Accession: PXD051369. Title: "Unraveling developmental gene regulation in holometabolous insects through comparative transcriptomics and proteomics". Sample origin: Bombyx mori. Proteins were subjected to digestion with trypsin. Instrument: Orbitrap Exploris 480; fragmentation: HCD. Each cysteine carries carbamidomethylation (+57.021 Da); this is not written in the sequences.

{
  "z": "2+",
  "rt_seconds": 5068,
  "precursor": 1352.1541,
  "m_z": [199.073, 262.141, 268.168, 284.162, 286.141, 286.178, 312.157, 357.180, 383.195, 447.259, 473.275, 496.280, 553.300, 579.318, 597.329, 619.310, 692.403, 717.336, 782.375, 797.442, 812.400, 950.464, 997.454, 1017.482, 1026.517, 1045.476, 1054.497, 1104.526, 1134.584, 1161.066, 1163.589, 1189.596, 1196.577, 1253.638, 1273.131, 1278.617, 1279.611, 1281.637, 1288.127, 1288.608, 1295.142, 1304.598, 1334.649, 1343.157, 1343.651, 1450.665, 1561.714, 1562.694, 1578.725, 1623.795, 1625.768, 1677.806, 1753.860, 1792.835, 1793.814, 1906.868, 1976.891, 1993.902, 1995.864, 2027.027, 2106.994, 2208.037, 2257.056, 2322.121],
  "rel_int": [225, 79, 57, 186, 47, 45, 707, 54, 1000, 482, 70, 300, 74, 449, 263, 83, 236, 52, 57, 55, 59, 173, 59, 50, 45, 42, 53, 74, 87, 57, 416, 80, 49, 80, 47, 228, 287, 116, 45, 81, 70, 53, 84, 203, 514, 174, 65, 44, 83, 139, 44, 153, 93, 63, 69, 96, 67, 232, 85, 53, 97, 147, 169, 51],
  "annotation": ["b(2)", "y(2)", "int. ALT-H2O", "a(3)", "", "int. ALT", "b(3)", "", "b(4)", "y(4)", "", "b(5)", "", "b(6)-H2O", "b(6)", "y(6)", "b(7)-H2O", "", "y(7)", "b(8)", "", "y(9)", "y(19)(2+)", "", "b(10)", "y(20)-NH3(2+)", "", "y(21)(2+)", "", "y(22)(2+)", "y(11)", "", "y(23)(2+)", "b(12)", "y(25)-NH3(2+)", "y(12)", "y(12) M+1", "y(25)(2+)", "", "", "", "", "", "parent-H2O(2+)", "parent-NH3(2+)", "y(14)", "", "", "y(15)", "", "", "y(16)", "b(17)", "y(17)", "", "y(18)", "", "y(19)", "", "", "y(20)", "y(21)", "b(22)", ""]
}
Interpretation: (+26)-DGLALTLSNDVQGDDGRPAYGDGKDK
Conf.: very likely
Also possible: none found
Mods: an acetaldehyde adduct on the N-terminus
Precursor error: +5.7 ppm
Cleavages seen: 19 of 25
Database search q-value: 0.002
Neutral mass: 2702.294 Da